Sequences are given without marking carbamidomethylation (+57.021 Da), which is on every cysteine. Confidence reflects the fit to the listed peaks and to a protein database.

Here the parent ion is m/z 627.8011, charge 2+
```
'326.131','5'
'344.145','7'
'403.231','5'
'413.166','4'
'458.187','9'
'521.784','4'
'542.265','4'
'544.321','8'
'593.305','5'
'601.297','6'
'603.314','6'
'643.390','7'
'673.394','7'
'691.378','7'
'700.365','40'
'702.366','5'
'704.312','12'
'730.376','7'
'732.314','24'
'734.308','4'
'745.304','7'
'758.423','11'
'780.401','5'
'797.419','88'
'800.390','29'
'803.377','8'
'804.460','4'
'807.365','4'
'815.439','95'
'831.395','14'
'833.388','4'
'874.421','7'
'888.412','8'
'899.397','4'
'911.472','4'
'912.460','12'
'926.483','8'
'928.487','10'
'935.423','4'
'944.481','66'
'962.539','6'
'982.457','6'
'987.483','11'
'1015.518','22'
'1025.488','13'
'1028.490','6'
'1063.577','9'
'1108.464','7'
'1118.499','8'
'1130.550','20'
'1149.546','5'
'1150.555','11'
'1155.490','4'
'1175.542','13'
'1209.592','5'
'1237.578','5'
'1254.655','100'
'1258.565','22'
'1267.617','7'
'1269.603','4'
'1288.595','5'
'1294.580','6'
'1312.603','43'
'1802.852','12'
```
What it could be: {"DIDNPPAEVER": "99%"}
Molecular formula: C52H83N15O21
Theoretical neutral mass: 1253.5888 Da
Precursor error: -0.9 ppm
Share of listed intensity explained: 18%
Cleavages seen: 5 of 10
Source protein: Perilipin-1 (PLIN1, O60240)
Protein positions: 418-428
Organism: Homo sapiens
Order taken from the database: D1-D3, A7-E8, V9-R11
Assignments:
326.131 → b3-H2O
344.145 → b3
403.231 → y3
458.187 → b4
603.314 → y5
700.365 → y6
780.401 → y7-NH3
797.419 → y7
911.472 → y8

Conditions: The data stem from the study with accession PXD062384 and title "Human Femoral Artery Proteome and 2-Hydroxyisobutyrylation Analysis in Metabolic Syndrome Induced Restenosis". The sample analysed here came from Homo sapiens. The digest was prepared with trypsin. Mass spectrometer: timsTOF Pro. Fragments with a clear isotope pattern were recalculated as singly charged ions.